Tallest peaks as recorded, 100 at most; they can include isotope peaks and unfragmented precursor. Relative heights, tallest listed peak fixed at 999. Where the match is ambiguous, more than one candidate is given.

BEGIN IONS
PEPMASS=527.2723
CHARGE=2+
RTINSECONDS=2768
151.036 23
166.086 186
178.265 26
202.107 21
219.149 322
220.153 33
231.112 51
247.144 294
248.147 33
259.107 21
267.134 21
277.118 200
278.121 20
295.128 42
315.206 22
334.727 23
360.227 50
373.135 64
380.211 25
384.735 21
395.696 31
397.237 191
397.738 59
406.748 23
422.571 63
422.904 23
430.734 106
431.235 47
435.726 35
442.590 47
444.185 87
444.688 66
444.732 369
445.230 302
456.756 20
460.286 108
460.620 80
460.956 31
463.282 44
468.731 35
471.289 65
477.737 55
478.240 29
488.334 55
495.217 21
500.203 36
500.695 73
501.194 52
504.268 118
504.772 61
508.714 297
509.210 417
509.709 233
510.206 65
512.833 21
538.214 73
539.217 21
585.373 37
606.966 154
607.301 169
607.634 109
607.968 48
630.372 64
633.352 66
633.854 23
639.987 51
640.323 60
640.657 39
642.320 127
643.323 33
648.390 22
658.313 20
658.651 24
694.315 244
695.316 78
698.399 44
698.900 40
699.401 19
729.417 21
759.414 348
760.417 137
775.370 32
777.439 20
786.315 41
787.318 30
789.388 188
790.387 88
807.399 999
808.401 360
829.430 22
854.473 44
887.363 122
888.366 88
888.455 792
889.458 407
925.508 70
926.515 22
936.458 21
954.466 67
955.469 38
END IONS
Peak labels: 807.399 (y(7)), 888.455 (b(8)), 889.458 (b(8) M+1), 444.732 (b(8)++), 808.401 (y(7) M+1), 759.414 (b(7)), 219.149 (a(2)), 445.230 (b(8)++ M+1), 247.144 (b(2)), 694.315 (y(6)), 277.118 (y(2)-H2O), 789.388 (y(7)-H2O), 166.086 (y(1)), 760.417 (b(7) M+1), 790.387 (y(7)-H2O M+1), 695.316 (y(6) M+1), 538.214 (y(5)), 954.466 (y(8)), 373.135 (internal-GGEE), 630.372 (b(6)), 477.737 (y(8)++), 360.227 (b(3)), 295.128 (y(2)), 955.469 (y(8) M+1), 435.726 (b(8)-H2O++), 468.731 (y(8)-H2O++), 248.147 (b(2) M+1), 220.153 (a(2) M+1), 478.240 (y(8)++ M+1), 380.211 (b(7)++), 936.458 (y(8)-H2O), 539.217 (y(5) M+1), 278.121 (y(2)-H2O M+1)
Rank 1: VFIRGGEEF 99%
Monoisotopic mass: 1052.5291 Da
Precursor mass error: +0.9 ppm
Share of listed intensity explained: 58%
Protein: E3 ubiquitin-protein ligase RNF213 (RNF213, Q63HN8)
Precursor neutral mass: 1052.530 Da

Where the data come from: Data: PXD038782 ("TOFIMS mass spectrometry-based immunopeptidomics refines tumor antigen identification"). Taxon: Homo sapiens. The sample: extract: HLA ligand immunoaffinity purification; method: Orbitrap Fusion Lumos DDA. Enzyme: none (no digestion step). The technique used to fragment the peptides was CID.